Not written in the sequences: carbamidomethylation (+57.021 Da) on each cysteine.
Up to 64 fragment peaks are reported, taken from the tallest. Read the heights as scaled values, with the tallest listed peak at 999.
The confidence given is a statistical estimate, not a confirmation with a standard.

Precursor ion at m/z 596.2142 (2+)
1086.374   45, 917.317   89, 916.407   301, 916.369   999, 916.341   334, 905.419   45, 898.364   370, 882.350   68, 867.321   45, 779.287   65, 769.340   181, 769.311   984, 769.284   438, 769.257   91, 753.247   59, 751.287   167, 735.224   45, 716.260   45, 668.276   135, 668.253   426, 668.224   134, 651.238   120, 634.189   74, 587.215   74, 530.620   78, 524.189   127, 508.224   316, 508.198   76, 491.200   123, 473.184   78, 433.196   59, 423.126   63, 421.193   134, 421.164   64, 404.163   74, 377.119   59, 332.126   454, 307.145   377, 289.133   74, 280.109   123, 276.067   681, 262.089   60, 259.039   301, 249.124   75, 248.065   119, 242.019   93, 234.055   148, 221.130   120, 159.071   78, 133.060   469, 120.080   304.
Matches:
- DCFTCSNCK - 99%
Mods: only the fixed ones; Precursor error: -1.4 ppm; Bonds covered: 6 of 8; Source protein: Four and a half LIM domains protein 1 (FHL1, Q13642); Residues: 125-133; Measured neutral mass: 1190.414 Da
Assigned peaks: 120.080 immonium F; 221.130 FT-28 internal; 248.065 a_2; 249.124 FT internal; 262.089 TC internal; 276.067 b_2; 289.133 y_2-18; 307.145 y_2; 404.163 y_3-17; 421.193 y_3; 423.126 b_3; 491.200 y_4-17; 508.224 y_4; 524.189 b_4; 587.215 p-18(2+); 651.238 y_5-17; 668.253 y_5; 751.287 y_6-18; 753.247 b_6-18; 769.284 y_6; 898.364 y_7-18; 916.369 y_7

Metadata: In terms of species, the sample is from Homo sapiens. Experimental condition: material: induced pluripotent stem cells; strain: 32R1-P32. Digestion: trypsin. Instrument used: TripleTOF 5600.